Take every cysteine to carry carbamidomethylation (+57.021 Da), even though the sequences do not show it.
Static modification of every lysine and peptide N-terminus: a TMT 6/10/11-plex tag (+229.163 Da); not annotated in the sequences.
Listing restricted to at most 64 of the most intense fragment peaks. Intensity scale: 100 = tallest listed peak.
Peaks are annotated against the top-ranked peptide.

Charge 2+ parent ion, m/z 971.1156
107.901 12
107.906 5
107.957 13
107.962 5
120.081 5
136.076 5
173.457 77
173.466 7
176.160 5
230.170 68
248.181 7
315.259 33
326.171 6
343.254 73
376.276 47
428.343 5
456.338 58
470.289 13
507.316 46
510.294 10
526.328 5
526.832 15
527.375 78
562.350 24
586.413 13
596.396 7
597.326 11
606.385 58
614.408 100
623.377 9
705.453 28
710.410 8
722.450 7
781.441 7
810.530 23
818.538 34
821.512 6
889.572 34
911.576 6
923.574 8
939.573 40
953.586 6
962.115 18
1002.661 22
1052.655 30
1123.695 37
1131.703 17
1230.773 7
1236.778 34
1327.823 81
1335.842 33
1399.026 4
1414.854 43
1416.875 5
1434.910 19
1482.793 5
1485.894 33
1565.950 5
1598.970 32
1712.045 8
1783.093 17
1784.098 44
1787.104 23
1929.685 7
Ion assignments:
230.17 whole tag
315.26 a1
326.17 int PVE
343.25 b1
376.28 y1
428.34 a2
456.34 b2
507.32 y2
510.29 int PVELA
527.38 b3
586.41 a4
596.40 b4-H2O
606.39 y3
614.41 b4
623.38 int PVELAL
705.45 y4
810.53 b6
818.54 y5
889.57 y6
911.58 a7
939.57 b7
962.12 precursor-H2O++
1002.66 y7
1052.66 b8
1123.70 b9
1131.70 y8
1230.77 y9
1236.78 b10
1327.82 y10
1335.84 b11
1414.85 y11
1434.91 b12
1485.89 y12
1565.95 b13
1598.97 y13
Assignment: ILASPVELALVVMK
Confidence in the match: 99%
PTMs: only the fixed ones; Calculated monoisotopic mass: 1940.2150 Da; Precursor mass error: +0.9 ppm; Bond coverage: 13 of 13; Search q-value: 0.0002; Protein: UDP-glucose:glycoprotein glucosyltransferase 1 (UGGT1, Q9NYU2); Position in protein: 334-347; Organism: Homo sapiens

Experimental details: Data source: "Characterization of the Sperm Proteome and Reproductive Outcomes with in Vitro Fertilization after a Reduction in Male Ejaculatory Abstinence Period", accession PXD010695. The sample derives from Homo sapiens. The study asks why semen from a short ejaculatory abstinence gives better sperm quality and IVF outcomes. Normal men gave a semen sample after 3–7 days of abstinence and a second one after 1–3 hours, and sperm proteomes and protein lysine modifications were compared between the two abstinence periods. The sample: material: sperm from semen; clinical group: normal. The digestion used trypsin. Fragmentation was carried out by HCD, with Orbitrap Fusion as the instrument.